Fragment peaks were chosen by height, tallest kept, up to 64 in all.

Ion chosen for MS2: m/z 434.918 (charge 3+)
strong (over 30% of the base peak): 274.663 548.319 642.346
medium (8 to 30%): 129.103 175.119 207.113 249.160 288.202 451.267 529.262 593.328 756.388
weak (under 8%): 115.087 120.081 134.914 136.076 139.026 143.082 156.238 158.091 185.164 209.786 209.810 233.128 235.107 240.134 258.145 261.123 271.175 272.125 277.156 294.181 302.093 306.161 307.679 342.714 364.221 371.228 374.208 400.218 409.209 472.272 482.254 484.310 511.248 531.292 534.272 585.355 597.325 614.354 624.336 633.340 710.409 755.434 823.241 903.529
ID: AAEKELLPYLR
Assignment confidence: very strong, 99%
Modifications: none
Chemical formula: C60H99N15O17
Share of listed intensity explained: 72%
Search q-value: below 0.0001
Species: Liquorilactobacillus hordei
Residues whose order the peaks leave open: none
Identified fragments: 548.32: y4, 642.35: b6, 274.66: y4(2+), 451.27: y3, 175.12: y1, 529.26: b5, 288.20: y2, 249.16: internal YL-CO, 261.12: internal PY, 136.08: imm(Y), 143.08: b2, 531.29: y4-NH3, 614.35: a6, 233.13: internal PY-CO, 115.09: a2, 240.13: internal EK-H2O, 258.15: internal EK, 755.43: b7, 511.25: b5-H2O, 371.23: internal KEL, 374.21: internal LPY, 271.18: y2-NH3, 277.16: internal YL, 903.53: y7, 400.22: b4, 624.34: b6-H2O, 158.09: y1-NH3, 484.31: internal KELL, 272.13: b3

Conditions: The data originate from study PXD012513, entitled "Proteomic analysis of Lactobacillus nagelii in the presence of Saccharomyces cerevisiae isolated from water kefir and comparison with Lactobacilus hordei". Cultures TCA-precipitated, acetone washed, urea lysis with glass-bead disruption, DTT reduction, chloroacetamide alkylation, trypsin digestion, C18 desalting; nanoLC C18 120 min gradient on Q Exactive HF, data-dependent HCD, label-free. Conditions of this sample: organism: Liquorilactobacillus hordei; strain: TMW 1.1822; material: whole culture cells; treatment: none (single culture); time: 10 hour; medium: water kefir medium. The sample was digested using trypsin. Acquired on Q Exactive HF with HCD.